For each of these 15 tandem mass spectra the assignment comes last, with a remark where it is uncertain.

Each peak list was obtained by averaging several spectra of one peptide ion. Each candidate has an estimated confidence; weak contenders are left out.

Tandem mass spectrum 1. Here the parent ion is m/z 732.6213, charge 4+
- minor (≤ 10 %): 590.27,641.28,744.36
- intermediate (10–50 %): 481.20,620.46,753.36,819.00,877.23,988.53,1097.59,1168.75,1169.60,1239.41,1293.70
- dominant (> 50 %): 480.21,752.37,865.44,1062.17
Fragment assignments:
m/z 480.21: y4
m/z 752.37: y7 +ASN
m/z 865.44: y8 +L
m/z 1293.70: y12
m/z 819.00: y15++ +TNK
m/z 1062.17: y19++
m/z 1168.75: y21++ +NV
m/z 877.23: y23+++ +YE
m/z 988.53: y18-H2O++
m/z 481.20: y4 isotope
m/z 753.36: y7 isotope
Putative peptide: GLEYENVEEDLTNKSDLLLASNPVHK (90%)
Mods: none
Matched intensity: 84%
Residues the ladder does not order: G1-E3, Y4-E5, N6-V7, E8-L11, T12-K14, S15-L18, A20-N22, P23-K26

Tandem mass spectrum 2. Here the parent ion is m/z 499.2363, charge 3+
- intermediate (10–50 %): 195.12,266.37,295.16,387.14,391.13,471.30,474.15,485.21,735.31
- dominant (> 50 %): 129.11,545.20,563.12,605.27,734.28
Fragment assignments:
m/z 605.27: y5
m/z 734.28: y6 +E
m/z 391.13: b3 +KM[Oxidation]D
m/z 563.12: b5 +AT
m/z 129.11: y1-H2O
m/z 474.15: y4-H2O
m/z 545.20: b5-H2O
m/z 735.31: y6 isotope
Putative peptide: KM[Oxidation]DATAQELSEEK (90%)
Mods: oxidation on M2
Matched intensity: 79%
Residues the ladder does not order: K1-D3, A4-T5, A6-Q7, L9-K13

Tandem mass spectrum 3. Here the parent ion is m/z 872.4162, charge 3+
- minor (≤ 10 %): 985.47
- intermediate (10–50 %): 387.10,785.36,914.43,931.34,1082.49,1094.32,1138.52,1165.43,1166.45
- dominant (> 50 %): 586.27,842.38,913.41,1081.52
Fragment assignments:
m/z 586.27: y6
m/z 785.36: y9 +GAA
m/z 842.38: y10 +G
m/z 913.41: y11 +A
m/z 1081.52: y13 +PA
m/z 1138.52: y14 +G
m/z 1094.32: b12
m/z 1165.43: b13 +A
m/z 387.10: b4-H2O
m/z 914.43: y11 isotope
m/z 1082.49: y13 isotope
m/z 1166.45: b13 isotope
Putative peptide: FASVPC[Carbamidomethyl]GGGGGM[Oxidation]AVAAAGPAAGGAAPAAEAK (90%)
Mods: carbamidomethylation on C6 and oxidation on M12
Matched intensity: 95%
Residues the ladder does not order: F1-M12, V14-A17, P19-A20, G23-A25, P26-K31

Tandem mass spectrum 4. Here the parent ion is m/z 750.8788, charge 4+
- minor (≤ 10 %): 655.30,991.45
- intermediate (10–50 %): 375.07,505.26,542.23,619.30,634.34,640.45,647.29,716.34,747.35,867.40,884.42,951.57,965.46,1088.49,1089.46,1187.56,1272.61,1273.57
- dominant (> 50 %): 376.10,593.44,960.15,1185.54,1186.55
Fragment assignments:
m/z 376.10: y3 +TKK
m/z 505.26: y4 +E
m/z 634.34: y5 +E
m/z 747.35: y6 +L
m/z 991.45: y8 +ED
m/z 1088.49: y9 +P
m/z 1185.54: y10 +P
m/z 593.44: y10++
m/z 1272.61: y11 +S
m/z 960.15: y17++
m/z 640.45: y17+++
m/z 884.42: b8
m/z 867.40: b8-NH3
m/z 965.46: b9-H2O
m/z 1089.46: y9 isotope
m/z 1186.55: y10 isotope
m/z 1273.57: y11 isotope
Putative peptide: IQTPTDEVVVPYDTVASPPEDLEETKK (90%)
Mods: none
Matched intensity: 81%
Residues the ladder does not order: I1-V8, P11-A16, E20-D21, T25-K27

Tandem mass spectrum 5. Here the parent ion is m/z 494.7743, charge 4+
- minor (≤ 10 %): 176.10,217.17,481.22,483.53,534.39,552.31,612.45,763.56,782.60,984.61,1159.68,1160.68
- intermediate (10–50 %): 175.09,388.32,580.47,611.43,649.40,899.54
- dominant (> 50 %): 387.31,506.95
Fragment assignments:
m/z 175.09: y1 +R
m/z 387.31: y3 +IV
m/z 899.54: b7
m/z 506.95: b8++ +L
m/z 1159.68: b9 +F
m/z 611.43: y5-H2O
m/z 984.61: a8
m/z 580.47: b9++ or b5-H2O
m/z 388.32: y3 isotope
m/z 1160.68: b9 isotope
Putative peptide: HLPHLWDLFSTEIIVR (90%)
Mods: none
Matched intensity: 83%
Residues the ladder does not order: H1-D7, S10-I13, I14-V15

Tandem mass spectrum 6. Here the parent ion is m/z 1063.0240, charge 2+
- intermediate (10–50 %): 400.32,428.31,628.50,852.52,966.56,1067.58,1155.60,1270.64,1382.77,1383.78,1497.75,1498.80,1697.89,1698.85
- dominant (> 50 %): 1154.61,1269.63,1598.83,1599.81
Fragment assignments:
m/z 852.52: y7
m/z 966.56: y8 +N
m/z 1067.58: y9 +T
m/z 1154.61: y10 +S
m/z 1269.63: y11 +D
m/z 1382.77: y12 +L
m/z 1497.75: y13 +D
m/z 1598.83: y14 +T
m/z 1697.89: y15 +V
m/z 428.31: b5
m/z 628.50: b7 +VT
m/z 400.32: a5 or y3-H2O
m/z 1155.60: y10 isotope
m/z 1270.64: y11 isotope
m/z 1383.78: y12 isotope
m/z 1498.80: y13 isotope
m/z 1599.81: y14 isotope
m/z 1698.85: y15 isotope
Putative peptide: GGSLLVTDLDSTNGTYINER (90%)
Mods: none
Matched intensity: 100%
Residues the ladder does not order: G1-L5, G14-R20

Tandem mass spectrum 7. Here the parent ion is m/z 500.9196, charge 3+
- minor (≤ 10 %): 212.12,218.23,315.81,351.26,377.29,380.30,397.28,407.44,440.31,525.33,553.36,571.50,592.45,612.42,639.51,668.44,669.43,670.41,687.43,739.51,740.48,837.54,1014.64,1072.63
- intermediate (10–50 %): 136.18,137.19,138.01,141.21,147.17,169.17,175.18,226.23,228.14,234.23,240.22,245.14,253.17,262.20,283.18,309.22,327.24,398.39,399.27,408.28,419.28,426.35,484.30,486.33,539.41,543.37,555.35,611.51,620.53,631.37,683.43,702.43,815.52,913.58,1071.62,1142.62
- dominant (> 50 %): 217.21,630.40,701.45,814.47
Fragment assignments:
m/z 147.17: y1 +K
m/z 399.27: y3 +HD
m/z 486.33: y4 +S
m/z 543.37: y5 +G
m/z 630.40: y6 +S
m/z 315.81: y6++
m/z 701.45: y7 +A
m/z 351.26: y7++
m/z 814.47: y8 +I
m/z 913.58: y9 +V
m/z 1014.64: y10 +T
m/z 1071.62: y11 +G
m/z 1142.62: y12 +A
m/z 687.43: b7
m/z 525.33: y5-H2O
m/z 683.43: y7-H2O
m/z 668.44: y14-H2O++
m/z 234.23: a2
m/z 245.14: b2-NH3 or y2-NH3
m/z 262.20: y2 or b2
m/z 611.51: b13-H2O++ or y13-H2O++
m/z 620.53: y13++ or b13++
m/z 631.37: y6 isotope
m/z 702.43: y7 isotope
m/z 815.52: y8 isotope
m/z 1072.63: y11 isotope
Putative peptide: FNPAGTVIASGSHDK (99%)
Mods: none
Matched intensity: 52%
Residues the ladder does not order: F1-P3, H13-D14

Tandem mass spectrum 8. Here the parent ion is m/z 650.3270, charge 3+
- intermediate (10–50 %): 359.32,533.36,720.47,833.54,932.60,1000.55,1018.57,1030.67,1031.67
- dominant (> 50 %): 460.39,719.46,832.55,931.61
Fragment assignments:
m/z 533.36: y4
m/z 719.46: y5 +W
m/z 832.55: y6 +L
m/z 931.61: y7 +V
m/z 1030.67: y8 +V
m/z 359.32: b8++
m/z 460.39: b10++ +TT
m/z 1018.57: b11 +V
m/z 1000.55: b11-H2O
m/z 720.47: y5 isotope
m/z 833.54: y6 isotope
m/z 932.60: y7 isotope
m/z 1031.67: y8 isotope
Putative peptide: GHGGVHDGTTVVLWEWAK (90%)
Mods: none
Matched intensity: 100%
Residues the ladder does not order: G1-G8, E15-K18

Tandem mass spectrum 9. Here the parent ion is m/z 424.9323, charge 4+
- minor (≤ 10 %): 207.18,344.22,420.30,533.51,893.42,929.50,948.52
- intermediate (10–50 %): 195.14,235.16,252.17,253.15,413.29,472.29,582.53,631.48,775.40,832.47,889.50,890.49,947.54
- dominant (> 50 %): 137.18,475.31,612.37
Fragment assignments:
m/z 475.31: y3 +NWR
m/z 612.37: y4 +H
m/z 775.40: y5 +Y
m/z 832.47: y6 +G
m/z 889.50: y7 +G
m/z 344.22: y2-NH3
m/z 929.50: y8-NH3
m/z 420.30: p-H2O++++
m/z 890.49: y7 isotope
Putative peptide: FYGMDHGGGYHNWR (90%)
Mods: none
Matched intensity: 49%
Residues the ladder does not order: F1-G7, N12-R14

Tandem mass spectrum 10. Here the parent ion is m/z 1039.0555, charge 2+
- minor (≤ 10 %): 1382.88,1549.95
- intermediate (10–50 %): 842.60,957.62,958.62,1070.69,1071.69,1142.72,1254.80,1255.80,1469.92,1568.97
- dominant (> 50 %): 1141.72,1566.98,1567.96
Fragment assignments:
m/z 842.60: y8
m/z 957.62: y9 +D
m/z 1070.69: y10 +I
m/z 1141.72: y11 +A
m/z 1254.80: y12 +L
m/z 1382.88: y13 +Q
m/z 1469.92: y14 +S
m/z 1566.98: y15 +P
m/z 1549.95: y15-NH3
m/z 958.62: y9 isotope
m/z 1071.69: y10 isotope
m/z 1142.72: y11 isotope
m/z 1255.80: y12 isotope
m/z 1567.96: y15 isotope
Putative peptide: IGPNEPSQLAIDLNAQGLAR (90%)
Mods: none
Matched intensity: 95%
Source protein: Fructose-bisphosphate aldolase, cytoplasmic isozyme (P08440)
Position in protein: 149-168
Protein's organism: Zea mays
Residues the ladder does not order: I1-E5, L13-R20

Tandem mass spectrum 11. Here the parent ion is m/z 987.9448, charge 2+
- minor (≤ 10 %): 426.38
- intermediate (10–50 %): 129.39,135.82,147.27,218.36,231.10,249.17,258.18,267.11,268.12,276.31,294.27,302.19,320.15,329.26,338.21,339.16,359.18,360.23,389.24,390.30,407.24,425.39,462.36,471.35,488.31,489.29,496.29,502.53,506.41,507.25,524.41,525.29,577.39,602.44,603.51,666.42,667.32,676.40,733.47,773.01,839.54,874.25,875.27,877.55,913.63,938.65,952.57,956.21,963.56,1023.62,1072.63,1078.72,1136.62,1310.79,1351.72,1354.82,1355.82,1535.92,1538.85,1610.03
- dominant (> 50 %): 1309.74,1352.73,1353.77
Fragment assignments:
m/z 147.27: y1 +K
m/z 218.36: y2 +A
m/z 462.36: y4 +DE
m/z 577.39: y5 +D
m/z 676.40: y6 +V
m/z 839.54: y7 +Y
m/z 952.57: y8 +I
m/z 1309.74: y11 +PME
m/z 276.31: b2 +KF
m/z 666.42: b5 +M[Oxidation]QD
m/z 1023.62: b8 +PME
m/z 1136.62: b9 +I
m/z 329.26: y3-H2O
m/z 877.55: b7-NH3
m/z 667.32: b5 isotope
m/z 1310.79: y11 isotope
Putative peptide: KFM[Oxidation]QDPMEIYVDDEAK (70%); KFMQDPM[Oxidation]EIYVDDEAK (25%)
The doubt is over which residue is modified.

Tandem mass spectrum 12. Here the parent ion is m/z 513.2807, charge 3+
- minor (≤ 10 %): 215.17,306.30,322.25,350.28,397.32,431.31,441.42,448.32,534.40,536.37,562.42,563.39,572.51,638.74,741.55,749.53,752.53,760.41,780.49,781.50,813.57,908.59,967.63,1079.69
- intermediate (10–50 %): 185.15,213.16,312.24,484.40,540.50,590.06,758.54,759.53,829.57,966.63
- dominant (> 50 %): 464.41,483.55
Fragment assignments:
m/z 306.30: y5++
m/z 758.54: y6 +F
m/z 829.57: y7 +A
m/z 966.63: y8 +H
m/z 1079.69: y9 +I
m/z 540.50: y9++
m/z 590.06: y10++ +V
m/z 572.51: b5
m/z 780.49: b7 +HA
m/z 464.41: b8++ +F
m/z 741.55: y6-NH3
m/z 431.31: a4
m/z 483.55: y4 or y8++
m/z 759.53: y6 isotope
m/z 781.50: b7 isotope
m/z 967.63: y8 isotope
Putative peptide: FPDVIHAFKPNPR (99%)
Mods: none
Matched intensity: 71%
Source protein: Catalase isozyme 3 (CAT3, P18123)
Position in protein: 153-165
Protein's organism: Zea mays
Residues the ladder does not order: F1-D3, K9-R13

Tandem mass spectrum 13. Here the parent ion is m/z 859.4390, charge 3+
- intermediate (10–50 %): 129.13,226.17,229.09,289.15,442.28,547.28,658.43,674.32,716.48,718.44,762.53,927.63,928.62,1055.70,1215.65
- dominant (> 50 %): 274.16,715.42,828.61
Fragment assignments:
m/z 274.16: y2 +VR
m/z 658.43: y6
m/z 715.42: y7 +G
m/z 828.61: y8 +I
m/z 927.63: y9 +V
m/z 1055.70: y10 +Q
m/z 1215.65: y11 +C[Carbamidomethyl]
m/z 716.48: y7 isotope
m/z 928.62: y9 isotope
Putative peptide: ITDEFTGAGAIGQ[Deamidated]VC[Carbamidomethyl]QVIGAVVDVR (90%)
Mods: deamidation on Q13 and carbamidomethylation on C15
Matched intensity: 64%
Source protein: ATP synthase subunit beta, mitochondrial (ATPB, P19023)
Position in protein: 72-96
Protein's organism: Zea mays
Residues the ladder does not order: I1-V14, A20-D23, V24-R25

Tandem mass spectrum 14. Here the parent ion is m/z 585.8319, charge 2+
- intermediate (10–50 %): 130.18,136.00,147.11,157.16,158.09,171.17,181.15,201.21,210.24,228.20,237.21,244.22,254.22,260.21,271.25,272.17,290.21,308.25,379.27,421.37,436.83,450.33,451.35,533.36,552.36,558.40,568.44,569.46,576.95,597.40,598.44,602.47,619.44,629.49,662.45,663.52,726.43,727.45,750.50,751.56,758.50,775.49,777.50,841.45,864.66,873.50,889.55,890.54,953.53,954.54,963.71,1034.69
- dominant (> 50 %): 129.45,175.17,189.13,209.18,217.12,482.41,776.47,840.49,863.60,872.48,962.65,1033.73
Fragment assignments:
m/z 175.17: y1 +R
m/z 482.41: y4 +PLP
m/z 619.44: y5 +H
m/z 750.50: y6 +M
m/z 863.60: y7 +I
m/z 962.65: y8 +V
m/z 1033.73: y9 +A
m/z 209.18: b2 +HA
m/z 308.25: b3 +V
m/z 421.37: b4 +I
m/z 552.36: b5 +M
m/z 450.33: b8++ +HPL
m/z 157.16: y1-H2O
m/z 158.09: y1-NH3
m/z 254.22: y2-H2O
m/z 290.21: b3-H2O
m/z 181.15: a2
m/z 758.50: a7
m/z 576.95: p-H2O++
m/z 751.56: y6 isotope
m/z 864.66: y7 isotope
m/z 963.71: y8 isotope
m/z 1034.69: y9 isotope
Putative peptide: HAVIMHPLPR (99%)
Mods: none
Matched intensity: 42%
Residues the ladder does not order: P7-L8

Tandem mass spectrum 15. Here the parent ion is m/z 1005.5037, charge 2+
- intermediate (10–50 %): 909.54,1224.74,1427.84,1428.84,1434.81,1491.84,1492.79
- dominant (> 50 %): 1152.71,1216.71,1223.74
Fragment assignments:
m/z 1216.71: y11
m/z 1434.81: y13 +FA
m/z 1491.84: y14 +G
m/z 1492.79: y14 isotope
Putative peptide: GYINAGFAGIM[Oxidation]LEDQVAPK (60%)

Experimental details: The material is from Zea mays. Fragmentation was carried out by HCD. MS2 resolution: low (0.5 m/z tolerance).